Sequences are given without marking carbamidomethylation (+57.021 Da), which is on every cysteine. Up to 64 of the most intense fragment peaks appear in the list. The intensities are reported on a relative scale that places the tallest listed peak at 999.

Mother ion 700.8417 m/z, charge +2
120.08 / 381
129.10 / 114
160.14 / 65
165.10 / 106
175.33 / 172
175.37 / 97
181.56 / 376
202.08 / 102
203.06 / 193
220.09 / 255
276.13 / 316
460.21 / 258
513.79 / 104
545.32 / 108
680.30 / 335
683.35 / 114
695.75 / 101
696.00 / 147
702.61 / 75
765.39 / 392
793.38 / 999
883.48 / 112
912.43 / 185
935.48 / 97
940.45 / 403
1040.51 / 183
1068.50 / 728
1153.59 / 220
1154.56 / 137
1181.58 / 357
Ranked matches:
1. RSTDYGIFQINS | 0.99
Monoisotopic mass: 1399.6732 Da | Precursor error: -3.1 ppm | Matched intensity: 65% | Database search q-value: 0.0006
What each peak is: 220.09 y2 | 460.21 b4 | 680.30 b6 | 793.38 b7 | 940.45 b8 | 1068.50 b9 | 1181.58 b10 | 202.08 y2-H2O | 203.06 y2-NH3 | 1040.51 a9 | 1153.59 a10 | 276.13 FQ internal | 120.08 Imm-F

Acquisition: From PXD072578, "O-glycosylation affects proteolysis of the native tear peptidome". The sample under study is from Homo sapiens. Conditions of this sample: material: tear fluid; extract: endogenous peptides (10 kDa filtrate). Enzyme: none (no digestion step). The fragmentation method was HCD, and the measurements were made on Orbitrap Eclipse.